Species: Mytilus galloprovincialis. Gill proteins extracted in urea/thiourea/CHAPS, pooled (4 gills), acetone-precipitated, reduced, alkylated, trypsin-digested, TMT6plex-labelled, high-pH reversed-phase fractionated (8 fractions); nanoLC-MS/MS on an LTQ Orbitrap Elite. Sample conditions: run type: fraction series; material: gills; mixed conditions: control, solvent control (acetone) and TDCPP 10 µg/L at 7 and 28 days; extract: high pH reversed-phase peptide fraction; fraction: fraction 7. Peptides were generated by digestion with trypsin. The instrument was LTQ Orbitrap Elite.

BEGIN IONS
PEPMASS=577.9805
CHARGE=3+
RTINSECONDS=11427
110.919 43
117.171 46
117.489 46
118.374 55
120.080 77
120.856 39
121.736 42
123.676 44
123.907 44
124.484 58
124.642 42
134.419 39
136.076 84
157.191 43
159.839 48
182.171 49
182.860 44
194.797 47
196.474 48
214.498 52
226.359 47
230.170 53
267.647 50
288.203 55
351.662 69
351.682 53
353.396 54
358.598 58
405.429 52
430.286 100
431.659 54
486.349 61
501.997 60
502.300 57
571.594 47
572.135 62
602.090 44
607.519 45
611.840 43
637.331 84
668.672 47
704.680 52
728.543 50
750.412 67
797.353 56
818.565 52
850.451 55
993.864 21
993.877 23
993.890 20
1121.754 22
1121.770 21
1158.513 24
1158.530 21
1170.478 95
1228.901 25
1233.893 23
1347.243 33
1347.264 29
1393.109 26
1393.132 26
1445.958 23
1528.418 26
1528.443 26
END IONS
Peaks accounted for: y2 +LR (288.203), y5 +SFD (637.331), y6 +L (750.412), b2 +[TMT6plex]-LS (430.286), F immonium (120.080), Y immonium (136.076), cleaved tag (230.170)
Sequences that fit:
1) [TMT6plex]-LSYNQFLSFDLR | 90%
PTMs: a TMT 6/10/11-plex tag on the N-terminus
Precursor mass error: +0.1 ppm
Explained intensity: 17%
Cleavages seen: 4 of 11
From protein: Laminin, gamma 1 (MGAL_10B079776, A0A8B6GPC6)
Species: Mytilus galloprovincialis